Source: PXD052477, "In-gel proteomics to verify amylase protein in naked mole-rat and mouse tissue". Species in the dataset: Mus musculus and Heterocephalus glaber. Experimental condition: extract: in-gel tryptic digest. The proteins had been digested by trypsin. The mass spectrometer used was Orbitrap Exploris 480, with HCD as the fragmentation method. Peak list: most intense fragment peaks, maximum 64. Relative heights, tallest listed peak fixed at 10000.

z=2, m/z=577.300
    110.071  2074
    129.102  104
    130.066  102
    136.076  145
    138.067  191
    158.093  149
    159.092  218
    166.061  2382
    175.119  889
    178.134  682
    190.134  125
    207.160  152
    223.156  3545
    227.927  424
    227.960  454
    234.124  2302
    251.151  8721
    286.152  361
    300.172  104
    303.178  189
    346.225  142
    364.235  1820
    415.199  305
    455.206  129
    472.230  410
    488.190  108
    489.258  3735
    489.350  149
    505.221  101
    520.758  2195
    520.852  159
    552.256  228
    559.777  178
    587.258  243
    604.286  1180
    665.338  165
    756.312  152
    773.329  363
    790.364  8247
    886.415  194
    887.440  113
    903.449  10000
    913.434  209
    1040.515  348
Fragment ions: {"y1+ +R": 175.119, "y2+ +Q": 303.178, "y3+ +W": 489.258, "y4+ +D": 604.286, "y5+ +W": 790.364, "y6+ +I": 903.449, "y7+ +H": 1040.515, "y7++": 520.758, "b2+ +LH": 251.151, "b3+ +I": 364.235, "b5+ +WD": 665.338, "y1-NH3+": 158.093, "y2-NH3+": 286.152, "y3-NH3+": 472.230, "y4-NH3+": 587.258, "y6-NH3+": 886.415, "b3-H2O+": 346.225, "a2+": 223.156, "internal IW": 300.172, "internal IWD": 415.199, "internal WDW": 488.190, "internal HIWD": 552.256, "immonium H": 110.071, "immonium W": 159.092}
Matches:
- LHIWDWQR (very high)
Formula: C55H76N16O12 | Explained intensity: 84% | Backbone bonds with an ion: 7 of 7 | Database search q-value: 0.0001 | Measured neutral mass: 1152.585 Da | Order not shown by the fragments: none